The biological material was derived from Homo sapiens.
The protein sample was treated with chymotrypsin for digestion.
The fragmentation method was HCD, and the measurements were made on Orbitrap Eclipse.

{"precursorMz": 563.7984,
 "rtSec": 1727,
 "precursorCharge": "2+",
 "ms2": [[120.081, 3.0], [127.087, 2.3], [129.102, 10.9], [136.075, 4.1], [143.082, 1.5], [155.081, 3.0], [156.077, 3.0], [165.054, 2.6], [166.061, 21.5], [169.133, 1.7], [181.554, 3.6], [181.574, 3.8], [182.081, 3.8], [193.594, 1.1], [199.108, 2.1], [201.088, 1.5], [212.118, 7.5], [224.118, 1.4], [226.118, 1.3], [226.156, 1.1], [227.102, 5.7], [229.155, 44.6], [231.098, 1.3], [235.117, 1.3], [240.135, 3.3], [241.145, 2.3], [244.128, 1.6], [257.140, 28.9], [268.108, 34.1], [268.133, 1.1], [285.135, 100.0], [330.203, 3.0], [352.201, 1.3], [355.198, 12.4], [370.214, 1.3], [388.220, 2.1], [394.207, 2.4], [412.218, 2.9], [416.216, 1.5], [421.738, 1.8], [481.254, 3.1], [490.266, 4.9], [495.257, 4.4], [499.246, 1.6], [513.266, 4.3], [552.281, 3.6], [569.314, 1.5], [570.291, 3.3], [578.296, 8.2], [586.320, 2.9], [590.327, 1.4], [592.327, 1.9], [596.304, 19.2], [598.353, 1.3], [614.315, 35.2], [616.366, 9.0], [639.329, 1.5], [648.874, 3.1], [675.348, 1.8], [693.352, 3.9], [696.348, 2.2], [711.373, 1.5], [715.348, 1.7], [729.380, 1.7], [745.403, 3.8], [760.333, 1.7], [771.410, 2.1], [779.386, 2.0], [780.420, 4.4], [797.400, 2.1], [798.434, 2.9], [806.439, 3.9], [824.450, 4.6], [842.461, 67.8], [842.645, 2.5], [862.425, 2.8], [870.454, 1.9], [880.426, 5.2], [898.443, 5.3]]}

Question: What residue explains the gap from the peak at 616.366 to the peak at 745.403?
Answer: The match is glutamate (E): gap 129.037, residue mass 129.043.

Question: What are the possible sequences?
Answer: FHPEKGTTPL, very strong, 99%

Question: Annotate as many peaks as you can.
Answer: 229.155 = y2 +PL, 330.203 = y3 +T, 616.366 = y6 +KGT, 745.403 = y7 +E, 842.461 = y8 +P, 421.738 = y8^2+, 490.266 = y9^2+ +H, 285.135 = b2 +FH, 639.329 = b5 +PEK, 696.348 = b6 +G, 797.400 = b7 +T, 898.443 = b8 +T, 598.353 = y6-H2O, 824.450 = y8-H2O, 481.254 = y9-H2O^2+, 779.386 = b7-H2O, 880.426 = b8-H2O, 257.140 = a2, 870.454 = a8, 199.108 = TP internal, 227.102 = PE internal, 235.117 = HP internal, 355.198 = PEK internal, 388.220 = KGTT internal, 412.218 = PEKG internal, 416.216 = EKGT internal, 513.266 = PEKGT internal, 614.315 = PEKGTT internal, 120.081 = Imm-F

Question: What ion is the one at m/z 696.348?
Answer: The peak at m/z 696.348 is b6: the first 6 residues (FHPEKG), charge 1+.

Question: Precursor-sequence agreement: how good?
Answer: Theoretical m/z = 563.7982, thus error = +0.3 ppm.